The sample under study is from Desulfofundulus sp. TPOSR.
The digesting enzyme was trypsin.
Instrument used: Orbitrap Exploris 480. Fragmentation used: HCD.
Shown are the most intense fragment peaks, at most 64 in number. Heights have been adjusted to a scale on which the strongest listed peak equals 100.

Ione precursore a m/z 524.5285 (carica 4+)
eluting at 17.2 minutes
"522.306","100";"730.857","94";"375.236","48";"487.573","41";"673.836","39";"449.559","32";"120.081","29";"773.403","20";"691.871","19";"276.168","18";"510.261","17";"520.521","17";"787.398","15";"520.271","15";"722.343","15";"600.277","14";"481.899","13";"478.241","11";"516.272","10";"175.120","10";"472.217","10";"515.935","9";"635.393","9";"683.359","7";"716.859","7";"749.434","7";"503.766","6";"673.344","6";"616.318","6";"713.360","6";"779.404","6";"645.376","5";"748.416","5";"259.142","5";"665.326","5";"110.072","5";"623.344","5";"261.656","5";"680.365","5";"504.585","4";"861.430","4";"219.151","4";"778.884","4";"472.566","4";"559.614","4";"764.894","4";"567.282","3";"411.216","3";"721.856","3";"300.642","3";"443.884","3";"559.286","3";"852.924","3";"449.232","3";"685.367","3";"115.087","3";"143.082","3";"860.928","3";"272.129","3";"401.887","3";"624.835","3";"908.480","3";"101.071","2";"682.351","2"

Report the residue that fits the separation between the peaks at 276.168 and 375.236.
A residue mass of 99.068, that of valine (V), matches the observed gap of 99.068.

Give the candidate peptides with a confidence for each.
DRAEQLHRPQDNIFVTR
Confidence: 99%

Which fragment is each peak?
- y4, 522.306
- b12²⁺, 730.857
- y3, 375.236
- b12³⁺, 487.573
- b11²⁺, 673.836
- b11³⁺, 449.559
- imm F, 120.081
- y11²⁺, 691.871
- y2, 276.168
- p-NH3⁴⁺ M+1, 520.521
- b13²⁺, 787.398
- p-NH3⁴⁺, 520.271
- b12-NH3²⁺, 722.343
- b5, 600.277
- y1, 175.120
- b4, 472.217
- y5, 635.393
- y11-NH3²⁺, 683.359
- y6, 749.434
- b8²⁺, 503.766
- b10²⁺, 616.318
- b6, 713.360
- y12²⁺, 748.416
- y2-NH3, 259.142
- b11-NH3²⁺, 665.326
- imm H, 110.072
- y10²⁺, 623.344
- y4²⁺, 261.656
- b14²⁺ M+1, 861.430
- b13-NH3²⁺, 778.884
- b10³⁺, 411.216
- b12-H2O²⁺, 721.856
- b5²⁺, 300.642
- a6, 685.367
- b14²⁺, 860.928
- imm Q, 101.071

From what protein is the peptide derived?
NAD(P)-dependent iron-only hydrogenase catalytic subunit (SAMN02745219_02958, A0A1M6KRP4, Desulfofundulus thermosubterraneus), residues 533 to 549.